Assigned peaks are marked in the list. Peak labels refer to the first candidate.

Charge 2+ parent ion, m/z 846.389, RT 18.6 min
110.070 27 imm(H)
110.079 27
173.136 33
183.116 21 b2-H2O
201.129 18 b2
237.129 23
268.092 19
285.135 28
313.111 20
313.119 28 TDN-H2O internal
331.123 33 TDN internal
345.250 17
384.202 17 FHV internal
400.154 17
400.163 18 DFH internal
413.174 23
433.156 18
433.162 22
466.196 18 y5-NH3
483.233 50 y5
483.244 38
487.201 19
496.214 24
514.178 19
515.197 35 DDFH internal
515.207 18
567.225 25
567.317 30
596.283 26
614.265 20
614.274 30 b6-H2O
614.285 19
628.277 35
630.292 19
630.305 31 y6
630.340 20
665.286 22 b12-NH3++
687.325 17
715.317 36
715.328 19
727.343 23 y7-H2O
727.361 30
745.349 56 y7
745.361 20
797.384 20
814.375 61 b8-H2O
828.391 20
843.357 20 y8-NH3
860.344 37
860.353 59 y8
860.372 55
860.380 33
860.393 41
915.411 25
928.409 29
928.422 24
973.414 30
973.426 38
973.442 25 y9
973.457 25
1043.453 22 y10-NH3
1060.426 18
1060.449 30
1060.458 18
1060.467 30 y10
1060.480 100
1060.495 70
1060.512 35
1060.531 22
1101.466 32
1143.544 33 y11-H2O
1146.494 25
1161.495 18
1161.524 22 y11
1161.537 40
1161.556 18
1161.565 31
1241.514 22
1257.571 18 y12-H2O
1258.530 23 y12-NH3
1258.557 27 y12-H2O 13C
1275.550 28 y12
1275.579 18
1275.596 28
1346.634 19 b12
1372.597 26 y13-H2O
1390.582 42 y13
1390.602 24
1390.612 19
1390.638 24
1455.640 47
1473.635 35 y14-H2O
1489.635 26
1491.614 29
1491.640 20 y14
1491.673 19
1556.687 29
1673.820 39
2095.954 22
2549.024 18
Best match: VTTDNTSLDDFHVNGG
Posterior probability: 99%
Alternatives: none in contention
Calculated monoisotopic mass: 1690.7435 Da; Share of listed intensity explained: 33%; Protein: Tumor necrosis factor ligand superfamily member 4 (TNFSF4, P23510); Location: 153-168; Neutral mass: 1690.763 Da; Order taken from the database: V1-T2, V13-G16

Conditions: Species of origin: Homo sapiens. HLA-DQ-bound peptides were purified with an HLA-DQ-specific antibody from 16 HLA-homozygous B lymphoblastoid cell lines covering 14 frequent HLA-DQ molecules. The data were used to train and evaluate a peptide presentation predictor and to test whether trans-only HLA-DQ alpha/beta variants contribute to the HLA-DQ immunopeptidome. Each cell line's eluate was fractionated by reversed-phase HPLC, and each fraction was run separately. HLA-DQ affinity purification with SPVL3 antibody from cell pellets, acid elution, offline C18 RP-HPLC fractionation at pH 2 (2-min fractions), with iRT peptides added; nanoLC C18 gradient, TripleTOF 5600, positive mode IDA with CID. Conditions of this sample: run type: fraction series; strain: IHW09063; material: HLA-homozygous B lymphoblastoid cells; medium: RPMI with 15% fetal bovine serum and sodium pyruvate; extract: HLA-DQ-bound peptides (SPVL3 antibody affinity eluate); fraction: RP-HPLC fraction 20. No protease step here; the peptides were measured undigested. Instrument | TripleTOF 5600.